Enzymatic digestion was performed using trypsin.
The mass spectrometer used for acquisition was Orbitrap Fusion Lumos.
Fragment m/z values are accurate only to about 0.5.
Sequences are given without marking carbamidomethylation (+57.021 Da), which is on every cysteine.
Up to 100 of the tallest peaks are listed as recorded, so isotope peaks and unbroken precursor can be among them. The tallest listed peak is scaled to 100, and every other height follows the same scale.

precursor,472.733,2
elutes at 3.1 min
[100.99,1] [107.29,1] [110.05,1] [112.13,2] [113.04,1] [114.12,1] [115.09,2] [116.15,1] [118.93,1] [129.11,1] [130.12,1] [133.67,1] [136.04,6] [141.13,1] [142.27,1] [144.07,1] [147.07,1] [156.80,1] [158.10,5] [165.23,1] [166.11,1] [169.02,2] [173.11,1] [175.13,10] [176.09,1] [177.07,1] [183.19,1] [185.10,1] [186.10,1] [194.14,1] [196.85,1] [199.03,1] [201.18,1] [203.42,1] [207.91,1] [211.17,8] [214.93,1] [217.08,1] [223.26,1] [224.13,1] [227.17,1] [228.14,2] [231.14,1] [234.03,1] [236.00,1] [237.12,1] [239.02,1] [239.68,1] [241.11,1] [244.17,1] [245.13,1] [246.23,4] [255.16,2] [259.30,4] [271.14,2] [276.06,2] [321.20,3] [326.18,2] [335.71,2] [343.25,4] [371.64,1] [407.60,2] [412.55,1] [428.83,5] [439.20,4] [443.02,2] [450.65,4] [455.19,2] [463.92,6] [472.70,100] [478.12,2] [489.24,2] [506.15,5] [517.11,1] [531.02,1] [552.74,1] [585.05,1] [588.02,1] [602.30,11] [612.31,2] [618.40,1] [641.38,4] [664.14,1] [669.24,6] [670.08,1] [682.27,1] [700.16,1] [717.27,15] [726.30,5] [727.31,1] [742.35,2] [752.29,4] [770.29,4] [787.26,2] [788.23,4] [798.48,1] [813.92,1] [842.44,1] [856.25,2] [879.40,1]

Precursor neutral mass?
Evaluating 2 × (m/z − 1.00728) gives 943.451 Da.

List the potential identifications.
1. ARDYYTR: 99%

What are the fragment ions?
136.04 Y immonium | 158.10 y1-NH3 | 175.13 y1 | 211.17 b2-NH3 | 228.14 b2 | 276.06 y2 | 326.18 b3-NH3 | 343.25 b3 | 439.20 y3 | 463.92 precursor-H2O++ | 489.24 b4-NH3 | 506.15 b4 | 602.30 y4 | 669.24 b5 | 670.08 b5 M+1 | 717.27 y5 | 742.35 a6 | 752.29 b6-H2O | 770.29 b6

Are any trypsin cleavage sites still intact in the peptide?
n = 1; after R2.

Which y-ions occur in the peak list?
y1, y2, y3, y4 and y5.

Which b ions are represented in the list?
b2, b3, b4, b5 and b6.